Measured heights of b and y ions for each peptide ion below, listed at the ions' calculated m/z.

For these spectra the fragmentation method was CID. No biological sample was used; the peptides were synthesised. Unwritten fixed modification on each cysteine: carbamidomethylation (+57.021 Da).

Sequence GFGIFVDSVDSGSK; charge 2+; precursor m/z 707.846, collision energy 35
205.097: 10 <b2>
234.145: 10 <y2>
262.119: 90 <b3>
291.166: 20 <y3>
375.203: 160 <b4>
378.198: 60 <y4>
493.225: 180 <y5>
520.748: 50 <y10²⁺>
522.271: 190 <b5>
577.290: 80 <y11²⁺>
592.294: 100 <y6>
605.801: 70 <y12²⁺>
621.340: 250 <b6>
679.326: 420 <y7>
736.366: 70 <b7>
794.353: 559 <y8>
823.398: 40 <b8>
893.421: 480 <y9>
922.467: 100 <b9>
1037.494: 50 <b10>
1040.490: 999 <y10>
1124.526: 20 <b11>
1153.573: 30 <y11>
1181.547: 20 <b12>
1210.595: 40 <y12>
1268.579: 40 <b13>

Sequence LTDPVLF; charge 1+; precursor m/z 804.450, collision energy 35
427.219: 30 <b4>
475.292: 190 <y4>
526.287: 180 <b5>
590.318: 60 <y5>
639.371: 999 <b6>
691.366: 20 <y6>

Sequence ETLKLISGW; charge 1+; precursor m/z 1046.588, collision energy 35
344.182: 40 <b3>
349.151: 30 <y3>
462.235: 10 <y4>
472.277: 170 <b4>
575.319: 60 <y5>
585.361: 509 <b5>
698.445: 999 <b6>
703.414: 290 <y6>
785.477: 430 <b7>
816.498: 180 <y7>
842.498: 549 <b8>
917.545: 70 <y8>

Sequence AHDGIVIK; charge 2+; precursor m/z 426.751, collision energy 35
147.113: 100 <y1>
209.103: 639 <b2>
260.197: 80 <y2>
324.130: 130 <b3>
359.265: 50 <y3>
381.152: 20 <b4>
391.232: 789 <y7²⁺>
494.236: 60 <b5>
529.371: 230 <y5>
593.304: 170 <b6>
644.398: 999 <y6>
706.388: 230 <b7>

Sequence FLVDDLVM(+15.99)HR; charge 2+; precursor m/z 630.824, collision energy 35
261.160: 350 <b2>
312.178: 117 <y2>
336.187: 17 <y5²⁺>
360.228: 67 <b3>
393.700: 117 <y6²⁺>
451.213: 183 <y7²⁺>
459.213: 400 <y3>
475.255: 133 <b4>
500.748: 999 <y8²⁺>
543.768: 50 <b9²⁺>
557.290: 250 <y9²⁺>
558.282: 450 <y4>
590.282: 200 <b5>
671.366: 350 <y5>
703.366: 100 <b6>
786.393: 416 <y6>
802.435: 67 <b7>
901.420: 733 <y7>
949.470: 33 <b8>
1000.488: 666 <y8>
1086.529: 83 <b9>

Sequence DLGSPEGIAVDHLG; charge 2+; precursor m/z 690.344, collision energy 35
229.118: 70 <b2>
286.140: 60 <b3>
326.182: 20 <y3>
373.172: 250 <b4>
441.209: 90 <y4>
504.261: 300 <y10²⁺>
540.278: 110 <y5>
547.777: 110 <y11²⁺>
576.288: 320 <y12²⁺>
599.267: 30 <b6>
611.315: 360 <y6>
632.830: 120 <y13²⁺>
652.828: 260 <b13²⁺>
656.289: 20 <b7>
724.399: 20 <y7>
769.373: 190 <b8>
781.420: 90 <y8>
840.410: 70 <b9>
910.463: 20 <y9>
939.478: 70 <b10>
1007.516: 999 <y10>
1054.505: 10 <b11>
1094.548: 60 <y11>
1151.569: 120 <y12>

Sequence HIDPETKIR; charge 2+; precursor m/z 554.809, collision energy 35
175.119: 61 <y1>
251.150: 333 <b2>
259.176: 30 <y4²⁺>
366.177: 348 <b3>
372.224: 76 <y6²⁺>
416.298: 15 <y3>
429.738: 15 <y7²⁺>
467.753: 45 <b8²⁺>
486.280: 121 <y8²⁺>
517.346: 106 <y4>
592.273: 30 <b5>
743.441: 984 <y6>
821.415: 15 <b7>
858.468: 999 <y7>
934.499: 76 <b8>
971.552: 136 <y8>

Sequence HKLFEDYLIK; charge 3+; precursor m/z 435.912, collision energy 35
130.602: 230 <y2²⁺>
147.113: 440 <y1>
187.144: 20 <y3²⁺>
260.197: 310 <y2>
263.660: 190 <b4²⁺>
266.161: 80 <b2>
268.676: 60 <y4²⁺>
326.189: 40 <y5²⁺>
328.182: 220 <b5²⁺>
373.281: 380 <y3>
379.245: 150 <b3>
385.695: 999 <b6²⁺>
390.711: 100 <y6²⁺>
464.245: 80 <y7²⁺>
467.227: 340 <b7²⁺>
520.787: 60 <y8²⁺>
523.769: 869 <b8²⁺>
526.314: 140 <b4>
536.344: 819 <y4>
580.311: 250 <b9²⁺>
584.834: 170 <y9²⁺>
651.371: 909 <y5>
655.356: 240 <b5>
770.383: 200 <b6>
780.414: 270 <y6>
927.482: 30 <y7>
933.446: 110 <b7>
1040.566: 10 <y8>
1046.531: 380 <b8>

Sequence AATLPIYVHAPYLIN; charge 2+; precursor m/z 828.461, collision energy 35
244.129: 30 <b3>
357.213: 90 <b4>
359.229: 160 <y3>
454.266: 20 <b5>
567.350: 80 <b6>
567.819: 20 <b11²⁺>
601.832: 60 <y10²⁺>
619.345: 100 <y5>
649.351: 140 <b12²⁺>
650.358: 130 <y11²⁺>
690.382: 60 <y6>
705.893: 719 <b13²⁺>
706.900: 110 <y12²⁺>
730.413: 30 <b7>
757.424: 20 <y13²⁺>
762.435: 999 <b14²⁺>
792.943: 40 <y14²⁺>
926.509: 80 <y8>
966.541: 60 <b9>
1037.578: 130 <b10>
1089.573: 190 <y9>
1134.631: 10 <b11>
1202.657: 30 <y10>
1297.694: 230 <b12>
1299.710: 789 <y11>
1410.778: 170 <b13>
1412.794: 40 <y12>

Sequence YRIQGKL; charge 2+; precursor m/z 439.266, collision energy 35
132.102: 50 <y1>
223.142: 10 <y4²⁺>
260.197: 70 <y2>
281.161: 20 <b4²⁺>
309.672: 40 <b5²⁺>
317.218: 170 <y3>
320.172: 310 <b2>
357.735: 160 <y6²⁺>
373.719: 440 <b6²⁺>
433.256: 110 <b3>
445.277: 10 <y4>
558.361: 90 <y5>
561.314: 999 <b4>
618.336: 849 <b5>
714.462: 20 <y6>
746.431: 420 <b6>

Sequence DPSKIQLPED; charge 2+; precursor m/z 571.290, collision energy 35
213.087: 10 <b2>
263.087: 20 <y2>
300.119: 30 <b3>
360.140: 779 <y3>
428.214: 50 <b4>
440.250: 80 <b8²⁺>
465.251: 10 <y8²⁺>
473.224: 260 <y4>
504.772: 150 <b9²⁺>
513.777: 40 <y9²⁺>
541.298: 60 <b5>
601.283: 40 <y5>
669.357: 260 <b6>
714.367: 60 <y6>
782.441: 999 <b7>
842.462: 50 <y7>
879.493: 60 <b8>
929.494: 40 <y8>

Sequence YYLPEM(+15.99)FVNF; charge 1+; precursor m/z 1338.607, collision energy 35
537.271: 30 <b4>
666.313: 20 <b5>
673.301: 60 <y5>
813.349: 40 <b6>
899.397: 999 <y7>
960.417: 180 <b7>
1012.481: 519 <y8>
1059.486: 569 <b8>
1173.529: 509 <b9>
1175.544: 20 <y9>